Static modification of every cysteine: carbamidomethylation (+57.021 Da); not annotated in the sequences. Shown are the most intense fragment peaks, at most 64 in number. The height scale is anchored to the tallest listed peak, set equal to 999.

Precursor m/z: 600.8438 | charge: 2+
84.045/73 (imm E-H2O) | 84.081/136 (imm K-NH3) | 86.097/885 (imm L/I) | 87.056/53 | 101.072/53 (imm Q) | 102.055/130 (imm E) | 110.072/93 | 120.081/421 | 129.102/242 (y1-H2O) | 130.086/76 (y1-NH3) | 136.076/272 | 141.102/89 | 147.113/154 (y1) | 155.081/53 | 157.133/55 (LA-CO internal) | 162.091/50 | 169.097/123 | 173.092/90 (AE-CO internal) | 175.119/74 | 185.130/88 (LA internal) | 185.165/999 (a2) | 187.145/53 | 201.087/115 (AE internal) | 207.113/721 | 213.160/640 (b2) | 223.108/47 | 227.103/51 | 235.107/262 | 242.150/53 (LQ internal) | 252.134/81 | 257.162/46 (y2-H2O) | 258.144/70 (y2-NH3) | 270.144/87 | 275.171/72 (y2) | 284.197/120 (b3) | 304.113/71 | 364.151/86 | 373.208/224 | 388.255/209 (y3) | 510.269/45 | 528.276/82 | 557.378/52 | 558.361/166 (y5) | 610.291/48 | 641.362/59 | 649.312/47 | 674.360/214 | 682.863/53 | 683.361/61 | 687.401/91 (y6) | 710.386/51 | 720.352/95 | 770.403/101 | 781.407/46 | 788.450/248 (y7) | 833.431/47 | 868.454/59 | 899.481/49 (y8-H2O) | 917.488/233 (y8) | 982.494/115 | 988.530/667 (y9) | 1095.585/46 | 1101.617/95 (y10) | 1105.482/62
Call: VLAETEGILQK, probability 99%
Formula: C53H93N13O18
Monoisotopic mass: 1199.6762 Da
Mass error: -2.6 ppm
Species: Homo sapiens
Stretches of unproven order: G7-I8

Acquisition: Sample: Homo sapiens. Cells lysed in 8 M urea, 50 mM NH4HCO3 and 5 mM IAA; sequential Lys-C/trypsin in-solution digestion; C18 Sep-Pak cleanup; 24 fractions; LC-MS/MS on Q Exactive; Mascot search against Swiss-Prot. Sample details: run type: fraction series; strain: Hep3B; material: cells; health: hepatocellular carcinoma; method: Q Exactive, data-dependent LC-MS/MS; fraction: fraction 3. MS2 fragmentation method: HCD.